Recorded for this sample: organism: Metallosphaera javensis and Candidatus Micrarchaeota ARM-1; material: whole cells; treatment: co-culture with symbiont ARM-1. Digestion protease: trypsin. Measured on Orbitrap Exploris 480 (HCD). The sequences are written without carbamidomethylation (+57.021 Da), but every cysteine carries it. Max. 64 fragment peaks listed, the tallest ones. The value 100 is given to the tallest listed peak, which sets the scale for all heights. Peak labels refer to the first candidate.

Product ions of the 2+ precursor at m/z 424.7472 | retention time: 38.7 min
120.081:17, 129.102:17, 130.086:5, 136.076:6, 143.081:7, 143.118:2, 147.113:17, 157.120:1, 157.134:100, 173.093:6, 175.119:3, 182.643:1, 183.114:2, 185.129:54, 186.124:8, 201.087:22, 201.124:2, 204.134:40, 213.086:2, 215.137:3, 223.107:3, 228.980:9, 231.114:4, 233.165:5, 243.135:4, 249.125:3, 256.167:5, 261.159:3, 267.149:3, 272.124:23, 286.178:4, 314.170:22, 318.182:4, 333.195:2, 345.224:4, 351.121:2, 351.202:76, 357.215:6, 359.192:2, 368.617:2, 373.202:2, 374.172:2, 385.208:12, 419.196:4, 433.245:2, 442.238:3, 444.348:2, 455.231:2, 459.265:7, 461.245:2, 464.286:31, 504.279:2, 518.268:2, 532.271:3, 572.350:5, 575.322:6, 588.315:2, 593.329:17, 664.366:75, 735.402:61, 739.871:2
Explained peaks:
a2 157.134
y3 351.202
y6 664.366
y7 735.402
b2 185.129
y2 204.134
y4 464.286
AAE internal 272.124
AE internal 201.087
AEI internal 314.170
y1-H2O 129.102
Imm-F 120.081
y1 147.113
y5 593.329
b4 385.208
y2-H2O 186.124
AA internal 143.081
AE-CO internal 173.093
y5-H2O 575.322
a4 357.215
IF-CO internal 233.165
b3 256.167
y1-NH3 130.086
EI internal 243.135
IFG internal 318.182
EI-CO internal 215.137
IF internal 261.159
Sequence: LAAEIFGK (0.99)
PTMs: none
Calculated monoisotopic mass: 847.4804 Da
Precursor mass error: -0.6 ppm
Intensity explained: 87%
Backbone bonds with an ion: 7 of 7
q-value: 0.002
Neutral mass: 847.480 Da
Residues the ladder does not order: none